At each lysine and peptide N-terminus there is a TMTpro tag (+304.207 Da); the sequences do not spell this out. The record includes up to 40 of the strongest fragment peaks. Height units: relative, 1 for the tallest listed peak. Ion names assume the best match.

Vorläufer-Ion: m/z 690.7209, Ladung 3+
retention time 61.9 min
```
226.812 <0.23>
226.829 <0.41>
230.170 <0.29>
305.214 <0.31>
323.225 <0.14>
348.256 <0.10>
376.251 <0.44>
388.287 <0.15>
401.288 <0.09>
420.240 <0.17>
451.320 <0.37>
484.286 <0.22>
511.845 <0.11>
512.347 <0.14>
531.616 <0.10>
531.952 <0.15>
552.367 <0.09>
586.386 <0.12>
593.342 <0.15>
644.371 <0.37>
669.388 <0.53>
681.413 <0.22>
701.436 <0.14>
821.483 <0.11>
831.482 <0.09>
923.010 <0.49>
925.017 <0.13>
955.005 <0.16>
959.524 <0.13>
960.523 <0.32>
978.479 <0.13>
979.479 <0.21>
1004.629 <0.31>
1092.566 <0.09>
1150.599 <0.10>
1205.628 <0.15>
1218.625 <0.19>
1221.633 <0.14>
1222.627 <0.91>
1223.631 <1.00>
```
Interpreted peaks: 305.21: tag ion, 420.24: b(1), 451.32: y(1), 484.29: b(3)²⁺, 552.37: y(2), 593.34: b(5)²⁺, 669.39: p-CH4SO³⁺, 821.48: y(4)-CH4SO, 1218.63: y(7)
ID: DKDFAWM(+15.99)TK
Assignment confidence: good
Molecular formula: C76[13C]21H151N15[15N]6O25S | Share of listed intensity explained: 22% | From protein: Aminomethyltransferase (gcvT, Q6MQ03) | Precursor neutral mass: 2069.141 Da

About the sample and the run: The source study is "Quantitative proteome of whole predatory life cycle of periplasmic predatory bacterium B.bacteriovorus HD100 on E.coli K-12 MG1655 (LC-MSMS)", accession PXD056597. Source organism: Bdellovibrio bacteriovorus HD100. Conditions of this sample: strain: HD100 and K-12 MG1655; material: cell pellet; genotype: wild type; medium: Ca/HEPES buffer. The digestion used trypsin. Mass spectrometer used: Orbitrap Fusion Lumos.